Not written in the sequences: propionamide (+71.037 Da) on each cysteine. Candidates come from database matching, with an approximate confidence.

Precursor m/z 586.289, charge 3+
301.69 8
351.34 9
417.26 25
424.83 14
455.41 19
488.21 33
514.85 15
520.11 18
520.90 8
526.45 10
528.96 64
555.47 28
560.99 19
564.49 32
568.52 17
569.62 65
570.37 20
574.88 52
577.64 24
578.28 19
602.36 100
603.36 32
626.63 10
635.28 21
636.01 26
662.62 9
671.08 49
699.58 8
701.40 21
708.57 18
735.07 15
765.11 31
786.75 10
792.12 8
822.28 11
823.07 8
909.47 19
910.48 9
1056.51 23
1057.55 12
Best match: ANLHMNLDFVNAQNR
Confidence in the match: confident, 99%
Elemental formula: C74H117N25O23S
Share of listed intensity explained: 54%
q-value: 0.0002
Precursor neutral mass: 1755.845 Da
Order taken from the database: A1-N2, L3-D8
Marked peaks: y5++ at 301.69 | y6++ at 351.34 | y3+ at 417.26 | y7++ at 424.83 | b8++ at 455.41 | y4+ at 488.21 | b9++ at 528.96 | b10++ at 578.28 | y5+ at 602.36 | y5+ isotope at 603.36 | b11++ at 635.28 | b12++ at 671.08 | y6+ at 701.40 | b13++ at 735.07 | y13++ at 786.75 | b14++ at 792.12 | b8+ at 909.47 | b8+ isotope at 910.48 | b9+ at 1056.51 | b9+ isotope at 1057.55

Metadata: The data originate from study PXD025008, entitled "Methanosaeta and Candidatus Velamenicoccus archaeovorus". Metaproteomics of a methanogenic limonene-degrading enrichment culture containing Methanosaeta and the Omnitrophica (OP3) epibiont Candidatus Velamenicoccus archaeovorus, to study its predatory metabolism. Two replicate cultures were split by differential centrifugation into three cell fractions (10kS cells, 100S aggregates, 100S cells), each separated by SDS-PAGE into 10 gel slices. Differential ultracentrifugation (10 000 S and 100 S), protein extraction, SDS-PAGE with 10 slices per lane, in-gel trypsin digestion, C18 ZipTip cleanup, Easy-nLC II nano-HPLC with LTQ Orbitrap Velos MS/MS. Conditions of this sample: run type: fraction series; organism: Methanosaeta and Candidatus Velamenicoccus archaeovorus (enrichment culture); material: cells; medium: methanogenic medium with limonene as carbon source; extract: 10 000 S pellet (10kS cells); fraction: gel slice 02. The digest was prepared with trypsin. The spectra come from LTQ Orbitrap Velos, and fragmentation was by CID. MS2 resolution: low (0.5 m/z tolerance).